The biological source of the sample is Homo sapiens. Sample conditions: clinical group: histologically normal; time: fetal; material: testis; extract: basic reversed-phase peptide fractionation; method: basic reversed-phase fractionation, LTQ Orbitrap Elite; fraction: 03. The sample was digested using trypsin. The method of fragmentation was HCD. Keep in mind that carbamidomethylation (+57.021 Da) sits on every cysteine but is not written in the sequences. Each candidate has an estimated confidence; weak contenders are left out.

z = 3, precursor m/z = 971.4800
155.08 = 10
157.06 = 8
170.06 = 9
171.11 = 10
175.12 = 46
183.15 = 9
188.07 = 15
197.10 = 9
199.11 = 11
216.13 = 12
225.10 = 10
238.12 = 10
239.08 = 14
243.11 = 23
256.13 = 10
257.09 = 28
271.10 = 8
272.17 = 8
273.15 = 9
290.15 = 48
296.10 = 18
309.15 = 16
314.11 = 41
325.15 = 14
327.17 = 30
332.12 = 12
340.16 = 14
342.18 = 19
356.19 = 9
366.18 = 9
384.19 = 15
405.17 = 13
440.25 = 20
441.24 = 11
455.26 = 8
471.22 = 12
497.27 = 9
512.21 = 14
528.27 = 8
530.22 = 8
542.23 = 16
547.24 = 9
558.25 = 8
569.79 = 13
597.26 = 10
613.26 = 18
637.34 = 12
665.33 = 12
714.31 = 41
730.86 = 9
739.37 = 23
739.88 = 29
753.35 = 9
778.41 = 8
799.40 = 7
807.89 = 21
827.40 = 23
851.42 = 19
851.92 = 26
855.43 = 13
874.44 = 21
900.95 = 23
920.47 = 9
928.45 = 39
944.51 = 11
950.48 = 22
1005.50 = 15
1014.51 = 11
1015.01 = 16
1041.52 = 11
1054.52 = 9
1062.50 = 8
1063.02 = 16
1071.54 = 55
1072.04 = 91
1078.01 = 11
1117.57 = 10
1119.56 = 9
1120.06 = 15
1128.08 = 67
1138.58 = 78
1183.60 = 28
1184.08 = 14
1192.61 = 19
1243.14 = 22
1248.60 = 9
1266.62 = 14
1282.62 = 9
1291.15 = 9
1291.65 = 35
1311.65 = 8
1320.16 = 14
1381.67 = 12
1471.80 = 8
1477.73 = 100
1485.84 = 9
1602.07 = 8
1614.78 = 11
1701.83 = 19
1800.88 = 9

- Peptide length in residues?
  27 residues.

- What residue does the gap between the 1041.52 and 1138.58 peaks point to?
  That is a gap of 97.06, so it matches proline (P) (residue mass 97.05).

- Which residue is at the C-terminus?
  That is arginine (R).

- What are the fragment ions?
  155.08 -> GP internal, 170.06 -> b(2)-H2O, 171.11 -> PT-CO internal, 175.12 -> y(1), 188.07 -> b(2), 197.10 -> SH-CO internal, 199.11 -> PT internal, 225.10 -> SH internal, 238.12 -> GPT-H2O internal, 243.11 -> NQ internal, 256.13 -> GPT internal, 257.09 -> b(3)-H2O, 290.15 -> y(2), 309.15 -> PTQ-H2O internal, 314.11 -> b(4)-H2O, 327.17 -> PTQ internal, 332.12 -> b(4), 340.16 -> PNQ internal, 342.18 -> NQV internal, 356.19 -> QIN internal, 384.19 -> GPTQ internal, 405.17 -> y(3), 440.25 -> PTQI internal, 441.24 -> NQVV internal, 455.26 -> INQV internal, 512.21 -> b(6)-H2O, 530.22 -> b(6), 542.23 -> y(4), 569.79 -> y(10)^2, 613.26 -> y(5), 714.31 -> y(6), 730.86 -> y(13)-NH3^2, 739.37 -> y(13)^2, 739.88 -> y(13)^2 isotope, 753.35 -> b(8)-H2O, 807.89 -> y(14)^2, 827.40 -> y(7), 851.42 -> y(15)^2, 851.92 -> y(15)^2 isotope, 900.95 -> y(16)^2, 928.45 -> y(8), 950.48 -> y(17)^2, 1005.50 -> y(18)-H2O^2, 1014.51 -> y(18)^2, 1015.01 -> y(18)^2 isotope, 1041.52 -> y(9), 1063.02 -> y(19)-NH3^2, 1071.54 -> y(19)^2, 1072.04 -> y(19)^2 isotope, 1119.56 -> y(20)-NH3^2, 1120.06 -> y(20)-NH3^2 isotope, 1128.08 -> y(20)^2, 1138.58 -> y(10), 1183.60 -> y(21)-NH3^2, 1291.15 -> y(23)^2, 1477.73 -> y(13), 1614.78 -> y(14), 1701.83 -> y(15), 1800.88 -> y(16)

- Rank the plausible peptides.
  [Carbamyl]-GSSGPTQINQVVSHPNQPLTITAHDDR (0.99)